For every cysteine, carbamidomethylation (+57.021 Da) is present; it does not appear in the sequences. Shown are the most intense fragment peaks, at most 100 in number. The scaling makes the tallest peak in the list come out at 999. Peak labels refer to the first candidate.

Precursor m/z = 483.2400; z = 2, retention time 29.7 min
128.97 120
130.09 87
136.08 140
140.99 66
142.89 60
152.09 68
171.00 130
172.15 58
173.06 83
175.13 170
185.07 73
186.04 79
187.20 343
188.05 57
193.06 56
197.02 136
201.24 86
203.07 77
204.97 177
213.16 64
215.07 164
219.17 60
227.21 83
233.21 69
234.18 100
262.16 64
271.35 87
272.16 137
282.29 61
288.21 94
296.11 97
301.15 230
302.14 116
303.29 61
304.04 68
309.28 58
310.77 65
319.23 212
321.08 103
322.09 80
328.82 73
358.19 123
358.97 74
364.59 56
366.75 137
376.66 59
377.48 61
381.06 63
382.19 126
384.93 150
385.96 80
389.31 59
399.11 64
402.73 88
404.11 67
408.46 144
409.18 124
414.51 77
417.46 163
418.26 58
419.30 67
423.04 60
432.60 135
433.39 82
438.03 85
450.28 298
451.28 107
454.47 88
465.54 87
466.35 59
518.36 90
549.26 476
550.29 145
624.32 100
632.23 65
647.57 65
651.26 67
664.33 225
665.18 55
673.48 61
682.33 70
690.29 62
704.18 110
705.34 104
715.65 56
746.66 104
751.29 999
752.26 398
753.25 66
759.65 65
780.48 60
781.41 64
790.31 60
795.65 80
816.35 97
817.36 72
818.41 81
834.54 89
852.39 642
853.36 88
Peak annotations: y(1) at 175.13, a(2) at 187.20, b(2)-H2O at 197.02, b(2) at 215.07, y(2) at 262.16, y(3)-H2O at 301.15, y(3) at 319.23, b(4)-H2O at 399.11, y(4) at 450.28, y(4)+i at 451.28, y(5) at 549.26, y(5)+i at 550.29, y(6) at 664.33, y(6)+i at 665.18, b(7) at 704.18, y(7) at 751.29, y(7)+i at 752.26, y(8) at 852.39, y(8)+i at 853.36
Call: LTSDVMGSR [secure, 99%]
Theoretical neutral mass: 964.4648 Da; Backbone bonds with an ion: 8 of 8; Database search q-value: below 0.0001; Measured neutral mass: 964.465 Da

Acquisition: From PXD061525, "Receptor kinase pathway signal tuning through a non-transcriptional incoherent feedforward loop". Sample: Arabidopsis thaliana. Experimental condition: treatment: CLE45 peptide; material: roots; dose: 20 nM; time: 3 h treatment; extract: anti-GFP immunoprecipitate, gel lane 15-250 kDa. Peptides were generated by digestion with trypsin. Instrument | Orbitrap Fusion. The fragment scans are low resolution (about ±0.5 m/z).